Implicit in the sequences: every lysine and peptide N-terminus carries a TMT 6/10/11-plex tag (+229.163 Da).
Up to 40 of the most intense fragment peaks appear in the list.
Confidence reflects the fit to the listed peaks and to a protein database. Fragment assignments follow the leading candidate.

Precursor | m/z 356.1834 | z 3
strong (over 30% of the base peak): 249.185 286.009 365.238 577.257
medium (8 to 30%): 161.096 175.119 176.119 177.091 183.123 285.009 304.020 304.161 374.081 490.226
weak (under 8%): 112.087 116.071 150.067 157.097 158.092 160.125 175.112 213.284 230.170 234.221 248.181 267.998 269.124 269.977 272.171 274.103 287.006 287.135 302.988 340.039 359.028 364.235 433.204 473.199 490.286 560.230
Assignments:
- 175.119: y(1) +R
- 304.161: y(2) +E
- 433.204: y(3) +E
- 490.226: y(4) +G
- 577.257: y(5) +S
- 490.286: b(2) +YP
- 158.092: y(1)-NH3
- 287.135: y(2)-NH3
- 473.199: y(4)-NH3
- 560.230: y(5)-NH3
- 365.238: a(1)
- 274.103: internal-SGE
- 112.087: immonium R-NH3
- 230.170: cleaved tag
Ranked matches: {"YPSGEER": "99%"}
Elemental formula: C43[13C]4H72N11[15N]O16 | Theoretical neutral mass: 1065.5294 Da | Explained intensity: 38% | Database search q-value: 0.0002 | Protein: NADH dehydrogenase [ubiquinone] iron-sulfur protein 8, mitochondrial (NDUFS8, A0A9L0TR49) | Taxon: Equus caballus | Measured neutral mass: 1065.528 Da | Order not shown by the fragments: Y1-P2

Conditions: Organism: Equus caballus. Sample details: strain: Warmblood; material: gluteus medius muscle; mixed groups: myofibrillar myopathy and control horses in one TMT10 set; extract: RIPA buffer protein extract, tryptic peptides. Peptides were generated by digestion with trypsin. Note that the instrument was Q Exactive HF.